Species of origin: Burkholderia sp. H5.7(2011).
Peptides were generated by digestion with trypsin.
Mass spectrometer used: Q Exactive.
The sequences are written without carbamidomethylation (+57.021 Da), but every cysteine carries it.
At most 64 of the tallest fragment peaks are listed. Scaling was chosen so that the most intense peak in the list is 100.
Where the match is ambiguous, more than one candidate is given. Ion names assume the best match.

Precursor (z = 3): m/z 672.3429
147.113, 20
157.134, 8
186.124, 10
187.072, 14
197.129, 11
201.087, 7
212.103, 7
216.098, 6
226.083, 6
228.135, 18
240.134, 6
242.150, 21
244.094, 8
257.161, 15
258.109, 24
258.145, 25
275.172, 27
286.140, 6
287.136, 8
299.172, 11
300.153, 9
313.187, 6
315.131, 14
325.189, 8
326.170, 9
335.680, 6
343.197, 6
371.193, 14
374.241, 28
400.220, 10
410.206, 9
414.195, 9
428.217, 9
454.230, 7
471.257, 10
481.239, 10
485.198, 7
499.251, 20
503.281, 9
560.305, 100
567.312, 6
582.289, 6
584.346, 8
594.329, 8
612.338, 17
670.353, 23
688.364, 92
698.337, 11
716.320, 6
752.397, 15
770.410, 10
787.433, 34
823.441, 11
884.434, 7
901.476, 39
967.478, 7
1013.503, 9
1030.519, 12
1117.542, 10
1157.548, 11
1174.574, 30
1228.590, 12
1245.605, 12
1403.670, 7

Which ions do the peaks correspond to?
147.113: y1 +K | 275.172: y2 +Q | 374.241: y3 +V | 503.281: y4 +E | 560.305: y5 +G | 688.364: y6 +Q | 787.433: y7 +V | 901.476: y8 +N | 1030.519: y9 +E | 1117.542: y10 +S | 1174.574: y11 +G | 1245.605: y12 +A | 1403.670: y14 +GT | 242.150: b3 +GAL | 299.172: b4 +G | 428.217: b5 +E | 499.251: b6 +A | 612.338: b7 +L | 770.410: b9 +GT | 1228.590: b14 | 257.161: y2-H2O | 258.145: y2-NH3 | 670.353: y6-H2O | 335.680: y6-H2O 2+ | 1013.503: y9-NH3 | 1157.548: y11-NH3 | 410.206: b5-H2O | 481.239: b6-H2O | 594.329: b7-H2O | 752.397: b9-H2O | 823.441: b10-H2O | 967.478: b12-H2O | 400.220: a5 | 471.257: a6 | 187.072: int GE | 201.087: int EA | 216.098: int AGS | 226.083: int EN-H2O | 228.135: int VQ | 244.094: int EN | 258.109: int GEA | 286.140: int GEV | 287.136: int GTAG | 315.131: int QGE | 343.197: int ALGT | 371.193: int ALGE

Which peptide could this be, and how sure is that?
#1 GALGEALGTAGSENVQGEVQK | secure

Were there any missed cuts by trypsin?
No, none.

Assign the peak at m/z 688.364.
The peak at m/z 688.364 comes from y6, that is, the last 6 residues (QGEVQK), charge 1+.

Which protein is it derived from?
Fructose-1,6-bisphosphatase class 1 (fbp, A0A8I1AG11, Burkholderia cepacia), residues 48 to 68; it is shared, with other genes numbering 2.

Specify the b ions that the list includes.
b3, b4, b5, b6, b7, b9 and b14.